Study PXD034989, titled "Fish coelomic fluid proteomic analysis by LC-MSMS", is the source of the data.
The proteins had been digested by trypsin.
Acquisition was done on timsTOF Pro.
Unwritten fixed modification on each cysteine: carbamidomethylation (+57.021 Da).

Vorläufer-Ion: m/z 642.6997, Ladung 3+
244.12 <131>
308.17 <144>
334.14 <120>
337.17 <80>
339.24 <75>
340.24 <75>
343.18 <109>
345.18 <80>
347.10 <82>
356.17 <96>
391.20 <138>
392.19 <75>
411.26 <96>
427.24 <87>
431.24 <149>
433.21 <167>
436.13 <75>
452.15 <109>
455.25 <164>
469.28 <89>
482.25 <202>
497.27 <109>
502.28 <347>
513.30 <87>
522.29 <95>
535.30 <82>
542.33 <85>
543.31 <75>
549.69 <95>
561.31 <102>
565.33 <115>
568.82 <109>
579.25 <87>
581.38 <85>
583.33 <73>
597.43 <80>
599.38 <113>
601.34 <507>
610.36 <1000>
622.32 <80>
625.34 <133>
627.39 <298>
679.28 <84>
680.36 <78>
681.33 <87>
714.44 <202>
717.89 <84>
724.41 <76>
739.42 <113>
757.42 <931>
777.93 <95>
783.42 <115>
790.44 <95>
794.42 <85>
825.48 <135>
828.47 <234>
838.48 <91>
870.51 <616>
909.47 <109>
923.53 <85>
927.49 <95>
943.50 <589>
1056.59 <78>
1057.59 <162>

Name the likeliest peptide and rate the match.
KDPVGLFLLDNIVAHFK
Estimated confidence: 0.99

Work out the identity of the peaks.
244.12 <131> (?)
308.17 <144> (?)
334.14 <120> (?)
337.17 <80> (?)
339.24 <75> (?)
340.24 <75> (?)
343.18 <109> (?)
345.18 <80> (?)
347.10 <82> (?)
356.17 <96> (?)
391.20 <138> (?)
392.19 <75> (?)
411.26 <96> (?)
427.24 <87> (b8-NH3^2)
431.24 <149> (y3)
433.21 <167> (?)
436.13 <75> (?)
452.15 <109> (?)
455.25 <164> (?)
469.28 <89> (a5)
482.25 <202> (?)
497.27 <109> (b5)
502.28 <347> (y4)
513.30 <87> (?)
522.29 <95> (?)
535.30 <82> (?)
542.33 <85> (?)
543.31 <75> (?)
549.69 <95> (?)
561.31 <102> (?)
565.33 <115> (?)
568.82 <109> (?)
579.25 <87> (?)
581.38 <85> (?)
583.33 <73> (?)
597.43 <80> (?)
599.38 <113> (?)
601.34 <507> (y5)
610.36 <1000> (b6)
622.32 <80> (?)
625.34 <133> (?)
627.39 <298> (internal PVGLFL)
679.28 <84> (?)
680.36 <78> (?)
681.33 <87> (?)
714.44 <202> (y6)
717.89 <84> (?)
724.41 <76> (?)
739.42 <113> (b7-H2O)
757.42 <931> (b7)
777.93 <95> (?)
783.42 <115> (?)
790.44 <95> (?)
794.42 <85> (?)
825.48 <135> (?)
828.47 <234> (y7)
838.48 <91> (?)
870.51 <616> (b8)
909.47 <109> (?)
923.53 <85> (?)
927.49 <95> (?)
943.50 <589> (y8)
1056.59 <78> (y9)
1057.59 <162> (?)

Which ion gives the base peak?
m/z 610.36 is due to b6, that is, the first 6 residues (KDPVGL), charge 1+.

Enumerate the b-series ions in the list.
b5, b6, b7 and b8.

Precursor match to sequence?
Theoretical m/z = 642.6998, thus error = -0.1 ppm.

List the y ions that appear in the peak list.
y3, y4, y5, y6, y7, y8 and y9.